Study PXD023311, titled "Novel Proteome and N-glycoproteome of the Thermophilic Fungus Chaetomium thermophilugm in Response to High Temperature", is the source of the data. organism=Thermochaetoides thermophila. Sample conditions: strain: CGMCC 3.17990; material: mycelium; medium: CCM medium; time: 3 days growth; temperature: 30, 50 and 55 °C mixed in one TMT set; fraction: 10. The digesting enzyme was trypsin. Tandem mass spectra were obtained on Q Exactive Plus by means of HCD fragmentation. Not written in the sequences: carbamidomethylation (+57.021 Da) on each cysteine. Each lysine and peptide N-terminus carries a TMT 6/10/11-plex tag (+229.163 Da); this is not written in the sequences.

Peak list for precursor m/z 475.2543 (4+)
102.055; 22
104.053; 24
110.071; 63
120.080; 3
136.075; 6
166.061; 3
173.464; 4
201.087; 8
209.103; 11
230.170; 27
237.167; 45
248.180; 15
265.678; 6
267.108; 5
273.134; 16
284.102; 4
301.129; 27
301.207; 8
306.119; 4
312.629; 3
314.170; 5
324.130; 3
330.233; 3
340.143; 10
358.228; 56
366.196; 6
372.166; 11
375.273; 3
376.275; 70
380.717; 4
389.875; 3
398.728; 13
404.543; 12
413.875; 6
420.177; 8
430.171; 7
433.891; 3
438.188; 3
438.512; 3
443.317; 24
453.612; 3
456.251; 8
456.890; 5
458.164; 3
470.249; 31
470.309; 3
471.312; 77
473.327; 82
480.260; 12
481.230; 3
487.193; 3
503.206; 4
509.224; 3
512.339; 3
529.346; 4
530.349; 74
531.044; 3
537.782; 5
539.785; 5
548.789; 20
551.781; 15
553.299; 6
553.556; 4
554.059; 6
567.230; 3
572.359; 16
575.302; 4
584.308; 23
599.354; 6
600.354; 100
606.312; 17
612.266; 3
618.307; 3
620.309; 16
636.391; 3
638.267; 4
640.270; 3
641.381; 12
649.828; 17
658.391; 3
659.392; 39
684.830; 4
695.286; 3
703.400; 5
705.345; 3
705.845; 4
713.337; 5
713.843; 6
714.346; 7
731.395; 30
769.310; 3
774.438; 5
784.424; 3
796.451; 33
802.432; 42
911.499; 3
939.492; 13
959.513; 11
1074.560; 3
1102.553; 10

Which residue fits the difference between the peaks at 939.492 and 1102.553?
Peak-to-peak difference 163.061; matches tyrosine (Y), residue mass 163.063.

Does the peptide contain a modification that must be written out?
None to report.

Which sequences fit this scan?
{"AGLEMAHYHEGPK": "99%"}

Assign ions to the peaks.
376.275 is y1 +K, 473.327 is y2 +P, 237.167 is y2^2, 530.349 is y3 +G, 265.678 is y3^2, 659.392 is y4 +E, 796.451 is y5 +H, 398.728 is y5^2, 959.513 is y6 +Y, 480.260 is y6^2, 548.789 is y7^2 +H, 366.196 is y7^3, 584.308 is y8^2 +A, 389.875 is y8^3, 649.828 is y9^2 +M, 714.346 is y10^2 +E, 301.207 is b1 +A, 358.228 is b2 +G, 471.312 is b3 +L, 600.354 is b4 +E, 731.395 is b5 +M, 802.432 is b6 +A, 939.492 is b7 +H, 470.249 is b7^2, 1102.553 is b8 +Y, 551.781 is b8^2, 620.309 is b9^2 +H, 413.875 is b9^3, 684.830 is b10^2 +E, 456.890 is b10^3, 713.337 is b11^2 +G, 512.339 is y3-H2O, 641.381 is y4-H2O, 539.785 is y7-H2O^2, 575.302 is y8-H2O^2, 705.345 is y10-H2O^2, 784.424 is b6-H2O, 330.233 is a2, 443.317 is a3, 572.359 is a4, 703.400 is a5, 774.438 is a6, 911.499 is a7, 1074.560 is a8, 209.103 is int. AH, 267.108 is int. HE, 273.134 is int. HY-CO, 301.129 is int. HY, 306.119 is int. HEG-H2O, 324.130 is int. HEG, 340.143 is int. MAH, 372.166 is int. AHY, 430.171 is int. YHE, 438.188 is int. HYH, 487.193 is int. YHEG, 503.206 is int. MAHY, 509.224 is int. AHYH, 567.230 is int. HYHE, 102.055 is imm E, 104.053 is imm M, 110.071 is imm H, 136.075 is imm Y, 230.170 is tag ion, 705.845 is y10-H2O^2 13C, 713.843 is b11^2 13C

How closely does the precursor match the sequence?
The mass error is -2.2 ppm, as the calculated m/z is 475.2553.

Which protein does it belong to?
Glucosamine 6-phosphate N-acetyltransferase (CTHT_0011460, G0S0W3, Chaetomium thermophilum), residues 161 to 173.

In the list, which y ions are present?
y1, y2, y3, y4, y5, y6, y7, y8, y9 and y10.